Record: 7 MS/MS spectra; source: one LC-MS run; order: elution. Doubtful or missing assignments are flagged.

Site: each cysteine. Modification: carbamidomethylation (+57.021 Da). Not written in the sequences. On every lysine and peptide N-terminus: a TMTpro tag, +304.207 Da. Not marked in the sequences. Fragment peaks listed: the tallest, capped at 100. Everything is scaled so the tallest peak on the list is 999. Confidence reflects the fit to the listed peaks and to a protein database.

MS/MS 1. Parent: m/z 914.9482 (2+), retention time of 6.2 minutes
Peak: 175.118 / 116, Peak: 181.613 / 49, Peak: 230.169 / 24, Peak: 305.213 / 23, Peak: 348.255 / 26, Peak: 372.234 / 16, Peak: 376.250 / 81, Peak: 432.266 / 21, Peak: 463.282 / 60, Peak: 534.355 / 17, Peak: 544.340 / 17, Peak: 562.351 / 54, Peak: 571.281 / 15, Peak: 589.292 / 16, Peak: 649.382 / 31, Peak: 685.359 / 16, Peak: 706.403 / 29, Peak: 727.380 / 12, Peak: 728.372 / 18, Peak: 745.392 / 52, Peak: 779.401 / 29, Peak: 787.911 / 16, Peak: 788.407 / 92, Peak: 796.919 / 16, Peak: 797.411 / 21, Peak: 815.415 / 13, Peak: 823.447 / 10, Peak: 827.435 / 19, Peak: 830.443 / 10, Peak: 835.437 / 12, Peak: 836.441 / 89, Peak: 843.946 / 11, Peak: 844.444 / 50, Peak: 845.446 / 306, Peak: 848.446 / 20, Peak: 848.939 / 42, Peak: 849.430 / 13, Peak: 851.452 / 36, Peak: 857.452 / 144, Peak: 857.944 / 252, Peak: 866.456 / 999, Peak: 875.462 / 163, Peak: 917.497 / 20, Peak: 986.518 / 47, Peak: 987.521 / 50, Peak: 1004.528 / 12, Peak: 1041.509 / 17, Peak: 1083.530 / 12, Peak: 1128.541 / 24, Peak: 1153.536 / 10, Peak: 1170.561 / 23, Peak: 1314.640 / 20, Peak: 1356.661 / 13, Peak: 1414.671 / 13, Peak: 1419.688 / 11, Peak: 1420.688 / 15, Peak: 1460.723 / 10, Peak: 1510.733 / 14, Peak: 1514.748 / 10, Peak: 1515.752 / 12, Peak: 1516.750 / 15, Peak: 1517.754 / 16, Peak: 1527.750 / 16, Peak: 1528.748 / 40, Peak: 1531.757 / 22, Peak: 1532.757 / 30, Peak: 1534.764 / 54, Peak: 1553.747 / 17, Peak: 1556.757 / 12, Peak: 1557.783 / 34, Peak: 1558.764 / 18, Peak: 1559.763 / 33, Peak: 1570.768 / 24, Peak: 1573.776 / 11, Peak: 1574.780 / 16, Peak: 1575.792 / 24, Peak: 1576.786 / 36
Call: ASVSGPNS[Phospho]PSETRR, probable, 95%
Calculated mass: 1827.8801 Da; Explained intensity: 18%; Protein match: E3 ubiquitin-protein ligase Midline-1 (MID1, O15344); Precursor neutral mass: 1827.882 Da
Annotation: {"y1+": 175.118, "whole tag": 305.213, "a1+": 348.255, "b1+": 376.250, "y3+": 432.266, "b2+": 463.282, "a3+": 534.355, "b3-H2O+": 544.340, "b3+": 562.351, "b4+": 649.382, "b5+": 706.403, "y6-H2O+": 727.380, "y6-NH3+": 728.372, "y6+": 745.392, "b7+": 917.497, "b8-H3PO4+": 986.518, "b8-H3PO4+ iso1": 987.521}

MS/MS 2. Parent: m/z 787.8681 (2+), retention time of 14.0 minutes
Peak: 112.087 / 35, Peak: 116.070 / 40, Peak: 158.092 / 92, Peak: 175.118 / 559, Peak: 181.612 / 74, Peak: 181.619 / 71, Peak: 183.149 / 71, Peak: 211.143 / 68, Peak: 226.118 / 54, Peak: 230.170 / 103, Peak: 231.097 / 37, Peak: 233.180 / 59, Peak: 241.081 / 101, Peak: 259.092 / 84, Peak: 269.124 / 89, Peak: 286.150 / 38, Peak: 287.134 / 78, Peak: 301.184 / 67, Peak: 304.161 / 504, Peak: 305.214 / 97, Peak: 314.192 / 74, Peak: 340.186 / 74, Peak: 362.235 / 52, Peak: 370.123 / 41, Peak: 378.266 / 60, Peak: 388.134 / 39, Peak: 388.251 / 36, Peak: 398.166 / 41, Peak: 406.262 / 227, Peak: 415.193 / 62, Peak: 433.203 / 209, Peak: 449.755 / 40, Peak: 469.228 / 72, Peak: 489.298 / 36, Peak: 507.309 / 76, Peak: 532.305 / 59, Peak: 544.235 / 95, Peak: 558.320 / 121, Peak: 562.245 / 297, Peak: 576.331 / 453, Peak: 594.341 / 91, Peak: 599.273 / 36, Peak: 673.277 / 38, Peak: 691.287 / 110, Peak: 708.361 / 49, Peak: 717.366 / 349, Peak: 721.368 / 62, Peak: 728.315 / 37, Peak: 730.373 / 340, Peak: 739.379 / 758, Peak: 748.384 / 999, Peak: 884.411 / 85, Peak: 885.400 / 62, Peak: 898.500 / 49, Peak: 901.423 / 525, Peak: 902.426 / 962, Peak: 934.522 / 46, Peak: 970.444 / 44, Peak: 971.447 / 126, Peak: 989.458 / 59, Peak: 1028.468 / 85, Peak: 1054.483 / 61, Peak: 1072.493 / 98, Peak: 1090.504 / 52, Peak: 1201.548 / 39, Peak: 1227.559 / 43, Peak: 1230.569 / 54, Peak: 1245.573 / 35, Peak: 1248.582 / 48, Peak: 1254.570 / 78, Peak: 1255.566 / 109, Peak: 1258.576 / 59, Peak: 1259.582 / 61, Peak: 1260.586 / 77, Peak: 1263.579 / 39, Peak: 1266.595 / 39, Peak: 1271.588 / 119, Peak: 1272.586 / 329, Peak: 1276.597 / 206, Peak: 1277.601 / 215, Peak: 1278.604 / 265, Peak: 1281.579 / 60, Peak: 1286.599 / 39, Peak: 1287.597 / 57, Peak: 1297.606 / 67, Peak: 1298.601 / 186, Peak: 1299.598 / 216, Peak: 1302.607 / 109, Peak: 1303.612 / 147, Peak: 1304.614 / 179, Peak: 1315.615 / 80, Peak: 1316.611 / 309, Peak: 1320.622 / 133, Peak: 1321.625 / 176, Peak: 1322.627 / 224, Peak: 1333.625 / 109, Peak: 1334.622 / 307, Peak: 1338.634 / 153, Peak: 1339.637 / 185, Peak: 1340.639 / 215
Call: TTS[Phospho]PLEEEER, confident, 99%
Calculated mass: 1573.7197 Da; Explained intensity: 27%; Protein match: Apoptotic chromatin condensation inducer in the nucleus (ACIN1, Q9UKV3); Precursor neutral mass: 1573.722 Da
Annotation: {"immonium R-NH3": 112.087, "y1-NH3+": 158.092, "y1+": 175.118, "y2-H2O+": 286.150, "y2-NH3+": 287.134, "y2+": 304.161, "whole tag": 305.214, "int PLE": 340.186, "int EEE-H2O": 370.123, "a1+": 378.266, "int EEE": 388.134, "b1+": 406.262, "y3-H2O+": 415.193, "y3+": 433.203, "int PLEE": 469.228, "b2-H2O+": 489.298, "b2+": 507.309, "y4-H2O+": 544.235, "y4+": 562.245, "b3-H3PO4+": 576.331, "y5-H2O+": 673.277, "y5+": 691.287, "y7+": 901.423, "y8-H3PO4+": 970.444}

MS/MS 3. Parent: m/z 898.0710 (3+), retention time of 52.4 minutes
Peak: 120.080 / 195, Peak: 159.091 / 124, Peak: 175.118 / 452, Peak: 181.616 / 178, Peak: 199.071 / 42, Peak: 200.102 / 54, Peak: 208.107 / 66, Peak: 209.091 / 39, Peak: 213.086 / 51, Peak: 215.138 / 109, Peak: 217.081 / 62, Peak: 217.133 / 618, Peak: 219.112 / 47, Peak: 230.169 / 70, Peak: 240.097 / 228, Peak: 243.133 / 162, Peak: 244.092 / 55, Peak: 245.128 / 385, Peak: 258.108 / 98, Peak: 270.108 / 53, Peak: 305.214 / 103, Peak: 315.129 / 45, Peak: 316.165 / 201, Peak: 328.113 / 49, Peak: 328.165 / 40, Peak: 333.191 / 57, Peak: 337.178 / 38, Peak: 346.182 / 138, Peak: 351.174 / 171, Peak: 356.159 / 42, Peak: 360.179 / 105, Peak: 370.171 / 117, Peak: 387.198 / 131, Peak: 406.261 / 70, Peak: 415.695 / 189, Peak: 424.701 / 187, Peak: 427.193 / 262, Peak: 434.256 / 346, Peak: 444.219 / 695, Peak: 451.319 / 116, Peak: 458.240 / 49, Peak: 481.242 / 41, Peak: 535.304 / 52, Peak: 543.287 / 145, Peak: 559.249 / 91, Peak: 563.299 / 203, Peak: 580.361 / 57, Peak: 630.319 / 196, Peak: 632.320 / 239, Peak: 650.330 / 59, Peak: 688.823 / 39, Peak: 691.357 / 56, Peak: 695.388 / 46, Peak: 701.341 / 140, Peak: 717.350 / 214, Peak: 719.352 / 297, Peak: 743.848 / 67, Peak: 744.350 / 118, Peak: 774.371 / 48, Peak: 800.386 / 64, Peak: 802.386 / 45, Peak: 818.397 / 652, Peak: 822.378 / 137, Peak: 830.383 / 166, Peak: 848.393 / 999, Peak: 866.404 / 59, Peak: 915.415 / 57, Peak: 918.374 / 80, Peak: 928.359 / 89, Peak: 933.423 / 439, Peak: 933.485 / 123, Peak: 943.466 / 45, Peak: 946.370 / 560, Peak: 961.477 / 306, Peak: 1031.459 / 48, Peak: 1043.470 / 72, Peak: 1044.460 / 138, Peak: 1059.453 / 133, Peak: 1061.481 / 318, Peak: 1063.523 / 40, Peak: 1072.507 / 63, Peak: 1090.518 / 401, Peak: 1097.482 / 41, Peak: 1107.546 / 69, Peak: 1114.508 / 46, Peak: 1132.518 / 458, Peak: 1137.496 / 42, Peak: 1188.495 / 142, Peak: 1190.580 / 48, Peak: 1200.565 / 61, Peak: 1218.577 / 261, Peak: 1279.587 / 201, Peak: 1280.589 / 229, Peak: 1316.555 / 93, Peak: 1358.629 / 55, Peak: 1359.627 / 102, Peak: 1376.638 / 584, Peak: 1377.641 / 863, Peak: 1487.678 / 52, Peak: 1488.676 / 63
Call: EESS[Phospho]ELEQPFAQDTSSVGPDR, likely, 65% or EES[Phospho]SELEQPFAQDTSSVGPDR, unlikely, 30%
Precursor neutral mass: 2691.191 Da
Annotation for the leading candidate: {"immonium F": 120.080, "y1+": 175.118, "int ES-H2O": 199.071, "int AQ": 200.102, "int PD": 213.086, "int EL-CO": 215.138, "int ES": 217.081, "int PF-CO": 217.133, "int FA": 219.112, "int EQ-H2O": 240.097, "int EL": 243.133, "int QD": 244.092, "int PF": 245.128, "int EQ": 258.108, "int GPD": 270.108, "whole tag": 305.214, "int AQD": 315.129, "int PFA": 316.165, "y3-NH3+": 370.171, "y3+": 387.198, "a1+": 406.261, "y4-NH3+": 427.193, "b1+": 434.256, "y4+": 444.219, "a2+": 535.304, "y5+": 543.287, "int PFAQD": 559.249, "b2+": 563.299, "y6+": 630.319, "b3-H2O+": 632.320, "b3+": 650.330, "y13++": 688.823, "y7+": 717.350, "b4-H3PO4+": 719.352, "y14-H2O++": 743.848, "y14-H2O++ iso1": 744.350, "y8-H2O+": 800.386, "y8+": 818.397, "b5-H3PO4+": 848.393, "y9-H2O+": 915.415, "a5+": 918.374, "b5-H2O+": 928.359, "y9+": 933.423, "b5+": 946.370, "b6-H3PO4+": 961.477, "a6+": 1031.459, "y10-H2O+": 1043.470, "y10-NH3+": 1044.460, "b6+": 1059.453, "y10+": 1061.481, "b7-H3PO4+": 1090.518, "y11-H2O+": 1114.508, "y11+": 1132.518, "b7+": 1188.495, "b8-H3PO4+": 1218.577, "y12+": 1279.587, "y12+ iso1": 1280.589, "b8+": 1316.555, "y13-H2O+": 1358.629, "y13+": 1376.638, "y13+ iso1": 1377.641, "y14-NH3+": 1487.678, "y14-NH3+ iso1": 1488.676}

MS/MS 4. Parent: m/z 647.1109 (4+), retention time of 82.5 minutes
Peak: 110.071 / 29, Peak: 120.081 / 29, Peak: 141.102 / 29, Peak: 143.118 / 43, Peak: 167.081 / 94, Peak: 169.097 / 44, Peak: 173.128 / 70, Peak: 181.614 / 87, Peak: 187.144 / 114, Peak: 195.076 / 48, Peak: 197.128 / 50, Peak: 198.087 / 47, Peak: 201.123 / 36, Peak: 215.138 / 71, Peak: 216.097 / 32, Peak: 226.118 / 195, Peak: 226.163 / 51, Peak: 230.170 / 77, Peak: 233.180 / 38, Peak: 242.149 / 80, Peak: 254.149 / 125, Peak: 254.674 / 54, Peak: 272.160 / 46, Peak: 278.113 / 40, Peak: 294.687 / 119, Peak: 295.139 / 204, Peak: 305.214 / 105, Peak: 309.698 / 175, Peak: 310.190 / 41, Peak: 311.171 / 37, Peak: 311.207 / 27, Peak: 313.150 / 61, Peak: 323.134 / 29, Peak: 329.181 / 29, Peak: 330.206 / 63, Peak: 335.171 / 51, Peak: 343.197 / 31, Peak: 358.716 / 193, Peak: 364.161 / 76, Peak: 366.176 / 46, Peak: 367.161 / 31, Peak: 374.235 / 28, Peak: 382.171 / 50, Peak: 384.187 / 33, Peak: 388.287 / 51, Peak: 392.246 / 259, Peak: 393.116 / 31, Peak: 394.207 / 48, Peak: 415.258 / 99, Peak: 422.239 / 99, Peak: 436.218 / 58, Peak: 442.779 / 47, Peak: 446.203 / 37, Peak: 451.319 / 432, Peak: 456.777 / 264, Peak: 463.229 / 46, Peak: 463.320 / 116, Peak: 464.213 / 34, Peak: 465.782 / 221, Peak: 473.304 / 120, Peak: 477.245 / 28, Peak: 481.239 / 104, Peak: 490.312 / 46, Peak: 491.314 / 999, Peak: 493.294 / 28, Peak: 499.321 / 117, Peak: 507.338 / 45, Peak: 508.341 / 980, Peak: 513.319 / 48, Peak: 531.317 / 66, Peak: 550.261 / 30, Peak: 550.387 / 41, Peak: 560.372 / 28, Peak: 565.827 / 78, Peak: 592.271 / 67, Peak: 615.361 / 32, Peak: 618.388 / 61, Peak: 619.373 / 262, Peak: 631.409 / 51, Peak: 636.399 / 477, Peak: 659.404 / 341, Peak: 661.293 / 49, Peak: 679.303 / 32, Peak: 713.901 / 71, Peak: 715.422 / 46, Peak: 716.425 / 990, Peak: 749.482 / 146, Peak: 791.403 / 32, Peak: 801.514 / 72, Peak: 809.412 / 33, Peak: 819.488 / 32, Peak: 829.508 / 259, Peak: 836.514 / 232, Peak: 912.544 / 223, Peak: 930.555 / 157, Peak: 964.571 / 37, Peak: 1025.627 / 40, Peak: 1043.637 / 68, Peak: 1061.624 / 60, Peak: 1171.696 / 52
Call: SVPAGLTLQSVS[Phospho]PQSLQGK, confident, 98%
Calculated mass: 2584.4123 Da; Explained intensity: 72%; Protein match: Pleckstrin homology domain-containing family A member 5 (PLEKHA5, Q9HAU0); Precursor neutral mass: 2584.414 Da
Annotation: {"int PA-CO": 141.102, "int PA": 169.097, "int SL-CO": 173.128, "int LT-CO": 187.144, "int VP": 197.128, "int QS-H2O": 198.087, "int SL": 201.123, "int LT": 215.138, "int QS": 216.097, "int PQ": 226.118, "y1++": 226.163, "int LQ": 242.149, "int GLT-H2O": 254.149, "y2++": 254.674, "int GLT": 272.160, "int PQS-H2O": 295.139, "whole tag": 305.214, "y3-NH3++": 310.190, "int LQS-H2O": 311.171, "int PQS": 313.150, "int LQS": 329.181, "int TLQ": 343.197, "b1+": 392.246, "int S[Phospho]PQ": 393.116, "y1+": 451.319, "a2+": 463.320, "b2-H2O+": 473.304, "b2+": 491.314, "y2+": 508.341, "y7++": 531.317, "a3+": 560.372, "y8-H3PO4++": 565.827, "y9-H3PO4++": 615.361, "y3-H2O+": 618.388, "y3-NH3+": 619.373, "a4+": 631.409, "y3+": 636.399, "b4+": 659.404, "b5+": 716.425, "y4+": 749.482, "a6+": 801.514, "y5-NH3+": 819.488, "b6+": 829.508, "y5+": 836.514, "b7-H2O+": 912.544, "b7+": 930.555, "y6+": 964.571, "b8-H2O+": 1025.627, "b8+": 1043.637, "y7+": 1061.624, "b9+": 1171.696}

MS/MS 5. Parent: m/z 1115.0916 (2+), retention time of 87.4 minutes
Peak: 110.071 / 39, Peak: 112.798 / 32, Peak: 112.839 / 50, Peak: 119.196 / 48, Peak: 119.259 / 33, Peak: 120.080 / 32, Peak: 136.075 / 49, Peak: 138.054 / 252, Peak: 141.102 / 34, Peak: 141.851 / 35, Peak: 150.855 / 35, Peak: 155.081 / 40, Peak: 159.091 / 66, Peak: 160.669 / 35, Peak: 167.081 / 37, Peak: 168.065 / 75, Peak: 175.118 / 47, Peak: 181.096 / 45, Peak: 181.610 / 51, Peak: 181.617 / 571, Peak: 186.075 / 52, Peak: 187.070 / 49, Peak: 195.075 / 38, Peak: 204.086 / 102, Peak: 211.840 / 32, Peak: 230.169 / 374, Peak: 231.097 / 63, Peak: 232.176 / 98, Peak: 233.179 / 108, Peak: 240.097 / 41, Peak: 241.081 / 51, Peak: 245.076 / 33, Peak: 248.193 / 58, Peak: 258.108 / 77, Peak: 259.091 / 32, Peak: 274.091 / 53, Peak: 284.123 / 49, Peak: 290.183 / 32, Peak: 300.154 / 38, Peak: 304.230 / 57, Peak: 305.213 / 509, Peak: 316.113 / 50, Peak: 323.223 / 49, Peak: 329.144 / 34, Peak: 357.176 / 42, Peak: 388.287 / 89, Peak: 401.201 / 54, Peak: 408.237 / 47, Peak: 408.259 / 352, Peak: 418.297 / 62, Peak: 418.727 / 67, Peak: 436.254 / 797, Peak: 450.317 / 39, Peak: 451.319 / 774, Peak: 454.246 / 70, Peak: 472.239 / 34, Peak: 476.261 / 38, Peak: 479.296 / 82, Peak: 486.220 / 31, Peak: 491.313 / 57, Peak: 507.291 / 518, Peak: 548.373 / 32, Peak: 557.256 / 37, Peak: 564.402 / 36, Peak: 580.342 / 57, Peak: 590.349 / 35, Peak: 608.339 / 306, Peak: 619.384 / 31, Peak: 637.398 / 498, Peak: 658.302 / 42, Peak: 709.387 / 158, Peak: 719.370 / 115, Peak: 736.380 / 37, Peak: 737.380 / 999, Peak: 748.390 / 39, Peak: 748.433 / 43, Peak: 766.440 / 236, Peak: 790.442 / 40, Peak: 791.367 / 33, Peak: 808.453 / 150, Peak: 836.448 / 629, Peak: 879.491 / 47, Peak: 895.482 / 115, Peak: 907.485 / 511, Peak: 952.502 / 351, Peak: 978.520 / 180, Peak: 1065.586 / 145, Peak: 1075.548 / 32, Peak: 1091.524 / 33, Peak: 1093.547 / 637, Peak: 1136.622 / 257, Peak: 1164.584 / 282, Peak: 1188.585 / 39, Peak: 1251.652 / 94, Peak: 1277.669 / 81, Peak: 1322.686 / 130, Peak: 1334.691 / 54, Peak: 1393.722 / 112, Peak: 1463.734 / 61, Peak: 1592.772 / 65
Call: MATEVAADALGEEWK, confident, 99%
Calculated mass: 2228.1644 Da; Explained intensity: 73%; Protein match: Small ribosomal subunit protein eS6 (RPS6, P62753); Precursor neutral mass: 2228.169 Da
Annotation: {"immonium W": 159.091, "int AD": 187.070, "int TE": 231.097, "int EE-H2O": 241.081, "int AAD": 258.108, "int EE": 259.091, "int EVA": 300.154, "whole tag": 305.213, "int GEE": 316.113, "int AADA": 329.144, "int VAAD": 357.176, "int ATEV": 401.201, "a1+": 408.259, "b1+": 436.254, "y1+": 451.319, "a2+": 479.296, "b2+": 507.291, "a3+": 580.342, "b3+": 608.339, "y2-H2O+": 619.384, "y2+": 637.398, "a4+": 709.387, "b4-H2O+": 719.370, "b4+": 737.380, "y3-H2O+": 748.433, "y3+": 766.440, "a5+": 808.453, "b5+": 836.448, "a6+": 879.491, "y4+": 895.482, "b6+": 907.485, "y5+": 952.502, "b7+": 978.520, "y6+": 1065.586, "b8+": 1093.547, "y7+": 1136.622, "b9+": 1164.584, "y8+": 1251.652, "b10+": 1277.669, "y9+": 1322.686, "b11+": 1334.691, "y10+": 1393.722, "b12+": 1463.734, "b13+": 1592.772}

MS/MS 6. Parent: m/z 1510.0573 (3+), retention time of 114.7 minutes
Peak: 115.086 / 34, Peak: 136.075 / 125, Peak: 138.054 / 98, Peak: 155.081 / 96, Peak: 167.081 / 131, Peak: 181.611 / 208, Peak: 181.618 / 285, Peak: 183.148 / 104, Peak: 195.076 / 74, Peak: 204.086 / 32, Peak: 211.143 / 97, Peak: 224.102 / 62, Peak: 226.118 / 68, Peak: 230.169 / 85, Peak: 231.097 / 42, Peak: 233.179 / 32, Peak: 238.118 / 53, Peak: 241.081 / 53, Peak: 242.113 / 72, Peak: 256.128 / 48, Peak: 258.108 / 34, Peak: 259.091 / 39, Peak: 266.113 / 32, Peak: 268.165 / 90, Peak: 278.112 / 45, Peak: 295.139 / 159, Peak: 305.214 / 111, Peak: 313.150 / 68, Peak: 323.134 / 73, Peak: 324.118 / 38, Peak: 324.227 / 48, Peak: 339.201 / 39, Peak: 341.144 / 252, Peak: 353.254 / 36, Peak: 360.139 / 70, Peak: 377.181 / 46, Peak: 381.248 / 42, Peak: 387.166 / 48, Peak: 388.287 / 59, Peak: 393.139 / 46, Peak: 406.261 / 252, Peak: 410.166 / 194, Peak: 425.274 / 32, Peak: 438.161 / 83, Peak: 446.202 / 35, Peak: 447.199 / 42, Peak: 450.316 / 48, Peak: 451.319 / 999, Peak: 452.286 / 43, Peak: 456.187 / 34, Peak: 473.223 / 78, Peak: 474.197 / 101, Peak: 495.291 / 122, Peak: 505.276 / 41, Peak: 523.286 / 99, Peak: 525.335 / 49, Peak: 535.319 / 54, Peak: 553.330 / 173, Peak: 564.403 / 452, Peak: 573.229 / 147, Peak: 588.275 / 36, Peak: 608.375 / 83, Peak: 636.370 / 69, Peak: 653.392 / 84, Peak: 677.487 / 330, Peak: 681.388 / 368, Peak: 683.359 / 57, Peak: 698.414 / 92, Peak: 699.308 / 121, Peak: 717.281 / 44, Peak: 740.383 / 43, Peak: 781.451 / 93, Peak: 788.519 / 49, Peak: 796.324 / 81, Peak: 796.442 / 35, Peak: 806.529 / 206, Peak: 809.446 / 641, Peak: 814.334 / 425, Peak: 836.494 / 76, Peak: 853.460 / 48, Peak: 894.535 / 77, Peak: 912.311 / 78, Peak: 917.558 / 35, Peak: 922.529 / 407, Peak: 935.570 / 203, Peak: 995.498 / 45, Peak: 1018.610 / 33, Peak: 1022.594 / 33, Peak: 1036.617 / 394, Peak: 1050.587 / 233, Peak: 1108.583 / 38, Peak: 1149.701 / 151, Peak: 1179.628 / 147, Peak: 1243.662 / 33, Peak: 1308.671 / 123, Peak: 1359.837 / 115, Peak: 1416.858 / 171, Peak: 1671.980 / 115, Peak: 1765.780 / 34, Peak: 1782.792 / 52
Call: TFQQIQEEEDDDYPGSYS[Phospho]PQDPSAGPLLTEELIK, likely, 75% or TFQQIQEEEDDDYPGS[Phospho]YSPQDPSAGPLLTEELIK, unlikely, 20%
Protein match: Regulation of nuclear pre-mRNA domain-containing protein 1B (RPRD1B, Q9NQG5); Precursor neutral mass: 4527.150 Da
Annotation for the leading candidate: {"immonium Y": 136.075, "int PG": 155.081, "int PL-CO": 183.148, "int PL": 211.143, "int PGS-H2O": 224.102, "int PQ": 226.118, "int TE": 231.097, "int PSA-H2O": 238.118, "int EE-H2O": 241.081, "int PGS": 242.113, "int PSA": 256.128, "int QE": 258.108, "int EE": 259.091, "int GPL": 268.165, "whole tag": 305.214, "int PSAG": 313.150, "int PLL": 324.227, "int AGPL": 339.201, "int PQD": 341.144, "int TEE": 360.139, "int GPLL": 381.248, "b1+": 406.261, "int PLLT": 425.274, "y1+": 451.319, "int LTEE": 473.223, "int PSAGPL": 523.286, "a2+": 525.335, "b2-H2O+": 535.319, "b2+": 553.330, "y2+": 564.403, "a3+": 653.392, "y3+": 677.487, "b3+": 681.388, "int PLLTEE": 683.359, "a4+": 781.451, "y4-H2O+": 788.519, "y4+": 806.529, "b4+": 809.446, "y13++": 836.494, "a5+": 894.535, "y5-H2O+": 917.558, "b5+": 922.529, "y5+": 935.570, "y6-H2O+": 1018.610, "a6+": 1022.594, "y6+": 1036.617, "b6+": 1050.587, "y7+": 1149.701, "b7+": 1179.628, "b8+": 1308.671, "y9+": 1359.837, "y10+": 1416.858, "y13+": 1671.980, "b12-NH3+": 1765.780, "b12+": 1782.792}

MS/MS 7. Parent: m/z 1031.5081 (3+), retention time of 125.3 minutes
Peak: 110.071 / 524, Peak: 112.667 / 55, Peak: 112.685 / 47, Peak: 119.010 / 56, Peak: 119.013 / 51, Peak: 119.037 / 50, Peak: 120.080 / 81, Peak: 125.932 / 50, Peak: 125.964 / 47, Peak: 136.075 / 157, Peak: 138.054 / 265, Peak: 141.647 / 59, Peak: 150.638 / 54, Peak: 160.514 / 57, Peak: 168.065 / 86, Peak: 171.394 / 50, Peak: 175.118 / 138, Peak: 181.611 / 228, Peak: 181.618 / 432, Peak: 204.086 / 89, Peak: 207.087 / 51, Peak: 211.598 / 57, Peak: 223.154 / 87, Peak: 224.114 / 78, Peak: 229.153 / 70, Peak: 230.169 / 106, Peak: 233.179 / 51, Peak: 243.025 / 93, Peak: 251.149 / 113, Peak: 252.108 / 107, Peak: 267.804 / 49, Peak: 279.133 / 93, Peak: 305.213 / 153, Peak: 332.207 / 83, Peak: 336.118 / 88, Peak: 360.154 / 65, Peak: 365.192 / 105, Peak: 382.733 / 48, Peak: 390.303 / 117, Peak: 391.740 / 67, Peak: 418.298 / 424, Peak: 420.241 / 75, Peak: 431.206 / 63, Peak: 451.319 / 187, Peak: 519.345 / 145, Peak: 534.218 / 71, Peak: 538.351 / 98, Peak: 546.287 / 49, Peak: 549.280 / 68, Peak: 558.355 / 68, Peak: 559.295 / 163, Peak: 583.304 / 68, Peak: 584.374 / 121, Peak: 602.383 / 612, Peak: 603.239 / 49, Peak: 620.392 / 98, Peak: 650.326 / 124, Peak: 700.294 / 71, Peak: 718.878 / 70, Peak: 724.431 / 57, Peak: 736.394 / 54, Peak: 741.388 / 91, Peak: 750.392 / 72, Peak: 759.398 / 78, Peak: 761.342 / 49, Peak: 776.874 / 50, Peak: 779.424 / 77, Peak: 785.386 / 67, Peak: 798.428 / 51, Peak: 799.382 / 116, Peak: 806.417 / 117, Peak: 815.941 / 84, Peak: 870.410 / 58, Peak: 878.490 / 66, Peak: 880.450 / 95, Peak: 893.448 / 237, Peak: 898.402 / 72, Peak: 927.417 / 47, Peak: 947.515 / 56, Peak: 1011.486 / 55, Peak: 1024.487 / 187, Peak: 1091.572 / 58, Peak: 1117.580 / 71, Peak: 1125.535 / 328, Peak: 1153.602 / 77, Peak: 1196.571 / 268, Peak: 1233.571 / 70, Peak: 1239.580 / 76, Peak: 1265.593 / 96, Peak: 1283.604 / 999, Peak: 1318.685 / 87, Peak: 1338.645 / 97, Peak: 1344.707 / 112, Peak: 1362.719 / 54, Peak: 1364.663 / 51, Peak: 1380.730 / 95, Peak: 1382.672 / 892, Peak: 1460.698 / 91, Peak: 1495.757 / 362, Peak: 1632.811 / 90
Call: LTT[Phospho]PTYGDLNHLVSATMSGVTTCLR, likely, 75% or LTTPT[Phospho]YGDLNHLVSATMSGVTTCLR, unlikely, 20%
Precursor neutral mass: 3091.502 Da
Annotation for the leading candidate: {"immonium H": 110.071, "immonium Y": 136.075, "y1+": 175.118, "int HL-CO": 223.154, "int NH-CO": 224.114, "int HL": 251.149, "int NH": 252.108, "whole tag": 305.213, "int YGD": 336.118, "int LNH": 365.192, "a1+": 390.303, "b1+": 418.298, "y3-NH3+": 431.206, "b2+": 519.345, "int PTYGD": 534.218, "y4+": 549.280, "b3-H3PO4+": 602.383, "y5+": 650.326, "b11-H3PO4++": 750.392, "b11++": 799.382, "y7+": 806.417, "b5-H2O+": 880.450, "y8+": 893.448, "y9+": 1024.487, "y10+": 1125.535, "y11+": 1196.571, "b8+": 1233.571, "y12-H2O+": 1265.593, "y12+": 1283.604, "b10-H3PO4+": 1362.719, "y13-H2O+": 1364.663, "y13+": 1382.672, "b10+": 1460.698, "y14+": 1495.757, "y15+": 1632.811}

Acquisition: Species: Homo sapiens. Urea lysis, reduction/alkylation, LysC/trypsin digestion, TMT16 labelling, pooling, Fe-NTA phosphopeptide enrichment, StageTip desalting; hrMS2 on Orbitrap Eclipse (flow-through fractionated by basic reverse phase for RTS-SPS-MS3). The sample: strain: RPE1; material: cells; tmt mix: wild type and Cdh1 mutant, barasertib and untreated. Peptides were generated by digestion with trypsin. For these measurements the instrument was Orbitrap Eclipse and fragmentation was done by HCD.